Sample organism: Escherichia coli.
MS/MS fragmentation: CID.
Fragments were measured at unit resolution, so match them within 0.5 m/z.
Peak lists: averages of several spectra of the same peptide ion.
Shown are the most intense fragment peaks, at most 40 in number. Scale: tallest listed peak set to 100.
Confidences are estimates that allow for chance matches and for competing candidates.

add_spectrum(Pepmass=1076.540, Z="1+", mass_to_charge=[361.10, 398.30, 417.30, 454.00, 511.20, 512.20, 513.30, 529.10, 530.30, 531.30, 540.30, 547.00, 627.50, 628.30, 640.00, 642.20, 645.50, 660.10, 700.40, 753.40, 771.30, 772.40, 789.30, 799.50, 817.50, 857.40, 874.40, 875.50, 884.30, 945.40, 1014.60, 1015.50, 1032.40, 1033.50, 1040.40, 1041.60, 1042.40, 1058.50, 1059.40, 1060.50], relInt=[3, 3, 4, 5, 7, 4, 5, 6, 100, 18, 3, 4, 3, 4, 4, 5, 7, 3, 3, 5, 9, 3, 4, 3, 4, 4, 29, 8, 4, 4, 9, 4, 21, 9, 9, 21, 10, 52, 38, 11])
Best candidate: MAGTADIEIR
ID confidence: secure, 99%
Alternative assignments: none
Mods: none
Intensity explained: 47%
Bonds covered: 1 of 9
Protein: Phosphoheptose isomerase (gmhA, P63224)
Residues: 152-161
Residues the ladder does not order: M1-D6, I7-R10
Peak identities: 530.30 (y4) | 531.30 (y4 isotope) | 771.30 (b8-18) | 772.40 (b8-18 isotope) | 874.40 (y8 or a9) | 1058.50 (parent-18)